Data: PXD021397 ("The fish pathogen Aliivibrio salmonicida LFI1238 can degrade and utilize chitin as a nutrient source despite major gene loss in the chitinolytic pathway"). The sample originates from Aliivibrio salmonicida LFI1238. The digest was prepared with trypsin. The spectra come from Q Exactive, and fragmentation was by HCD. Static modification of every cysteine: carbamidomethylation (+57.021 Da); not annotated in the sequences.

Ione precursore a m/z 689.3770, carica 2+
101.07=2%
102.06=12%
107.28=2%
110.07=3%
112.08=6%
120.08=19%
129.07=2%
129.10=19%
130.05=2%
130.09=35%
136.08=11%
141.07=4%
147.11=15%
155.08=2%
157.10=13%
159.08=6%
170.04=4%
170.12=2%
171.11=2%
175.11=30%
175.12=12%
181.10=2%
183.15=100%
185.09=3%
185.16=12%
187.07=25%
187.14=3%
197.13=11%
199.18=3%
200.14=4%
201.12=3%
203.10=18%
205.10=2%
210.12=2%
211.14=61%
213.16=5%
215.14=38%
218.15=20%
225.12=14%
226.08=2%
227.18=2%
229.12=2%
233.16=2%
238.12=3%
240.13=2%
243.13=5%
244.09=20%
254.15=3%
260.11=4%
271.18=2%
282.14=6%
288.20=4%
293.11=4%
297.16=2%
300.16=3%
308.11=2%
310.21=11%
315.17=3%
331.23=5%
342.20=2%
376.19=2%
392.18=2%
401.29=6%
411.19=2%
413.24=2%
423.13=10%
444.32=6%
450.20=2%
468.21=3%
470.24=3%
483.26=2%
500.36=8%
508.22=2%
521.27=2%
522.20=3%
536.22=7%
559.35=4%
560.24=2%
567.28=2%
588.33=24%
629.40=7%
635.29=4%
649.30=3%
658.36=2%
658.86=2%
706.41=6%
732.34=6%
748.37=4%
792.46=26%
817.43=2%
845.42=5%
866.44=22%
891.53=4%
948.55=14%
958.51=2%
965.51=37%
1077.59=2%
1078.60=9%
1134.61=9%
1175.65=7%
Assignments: 965.51 is y8+, 130.09 is y1-NH3+, 175.11 is a2+, 588.33 is y10++, 866.44 is y7+, 218.15 is y2+, 129.10 is y1-H2O+, 120.08 is Imm-F, 203.10 is b2+, 147.11 is y1+, 310.21 is internal-PIV, 423.13 is internal-CFD, 1078.60 is y9+, 536.22 is internal-CFDL, 1175.65 is y10+, 706.41 is y6+, 732.34 is internal-PIVCFD, 282.14 is b3-H2O+, 444.32 is y4+, 331.23 is y3+, 200.14 is y2-H2O+, 559.35 is y5+, 300.16 is b3+, 522.20 is internal-VCFD, 201.12 is y2-NH3+, 470.24 is internal-PIVC, 185.09 is b2-H2O+, 483.26 is y8++, 342.20 is internal-DLI, 376.19 is internal-FDL, 413.24 is b4+
Best match: TTPIVCFDLIAK
Reliability: 99%
PTMs: only the fixed ones
Elemental formula: C63H104N14O18S
Calculated mass: 1376.7374 Da
Error: +1.5 ppm
Explained intensity: 39%
Bond coverage: 10 of 11
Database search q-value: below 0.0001
Source protein: Tryptophan synthase alpha chain (trpA, B6EJA2)
Protein positions: 76-87
Organism: Aliivibrio salmonicida
Order not shown by the fragments: none
Another precursor seems to contribute: ELGEGVYEVILR (2+, m/z 688.87): 175.12 is y1+, 243.13 is b2+, 288.20 is y2+, 401.29 is y3+, 500.36 is y4+, 629.40 is y5+, 792.46 is y6+, 891.53 is y7+, 948.55 is y8+, 1077.59 is y9+, 1134.61 is y10+